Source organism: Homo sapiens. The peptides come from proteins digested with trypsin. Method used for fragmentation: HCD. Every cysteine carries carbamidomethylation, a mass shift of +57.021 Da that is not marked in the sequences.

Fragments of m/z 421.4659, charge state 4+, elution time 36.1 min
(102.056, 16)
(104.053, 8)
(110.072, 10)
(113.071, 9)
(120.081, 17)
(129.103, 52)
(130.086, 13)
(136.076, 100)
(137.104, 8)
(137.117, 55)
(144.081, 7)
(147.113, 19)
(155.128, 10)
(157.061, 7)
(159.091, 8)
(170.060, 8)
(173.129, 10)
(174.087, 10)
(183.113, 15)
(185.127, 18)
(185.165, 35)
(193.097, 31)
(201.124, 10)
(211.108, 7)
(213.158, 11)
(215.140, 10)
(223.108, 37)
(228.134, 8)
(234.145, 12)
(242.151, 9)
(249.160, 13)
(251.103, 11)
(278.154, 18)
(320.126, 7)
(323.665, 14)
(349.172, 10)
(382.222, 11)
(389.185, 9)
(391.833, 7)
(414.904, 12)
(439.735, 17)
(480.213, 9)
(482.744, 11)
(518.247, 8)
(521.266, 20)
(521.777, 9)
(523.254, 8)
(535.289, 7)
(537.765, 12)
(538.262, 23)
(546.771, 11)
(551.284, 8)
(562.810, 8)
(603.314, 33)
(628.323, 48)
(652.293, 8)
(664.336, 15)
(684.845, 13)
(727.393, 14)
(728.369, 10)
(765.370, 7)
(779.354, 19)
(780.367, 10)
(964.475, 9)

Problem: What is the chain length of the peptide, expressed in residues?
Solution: Residue count: 14.

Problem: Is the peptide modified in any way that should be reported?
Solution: Yes, it is modified: deamidation on N9.

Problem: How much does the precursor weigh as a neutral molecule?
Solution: 1681.834 Da [(m/z − 1.00728) × 4].

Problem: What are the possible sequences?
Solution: LNSYIQGKN[Deamidated]EKEMK
Reliability: secure, 99%
Next best: none

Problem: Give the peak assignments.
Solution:
102.06 → imm(E)
104.05 → imm(M)
129.10 → y1-H2O+
130.09 → y1-NH3+
136.08 → imm(Y)
147.11 → y1+
211.11 → b2-NH3+
228.13 → b2+
278.15 → y2+
323.67 → y5-H2O++
389.19 → y3-H2O+
482.74 → y8++
535.29 → y4+
537.77 → y9-H2O++
538.26 → y9-NH3++
546.77 → y9++
603.31 → y10++
664.34 → y5+
684.85 → y11++
728.37 → y12++
779.35 → y6+
964.48 → y8+

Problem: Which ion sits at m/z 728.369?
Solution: m/z 728.369 is y12++: the last 12 residues (SYIQGKNEKEMK), charge 2+.

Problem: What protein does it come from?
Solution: Heme-binding protein 2 (HEBP2, Q9Y5Z4), residues 69 to 82.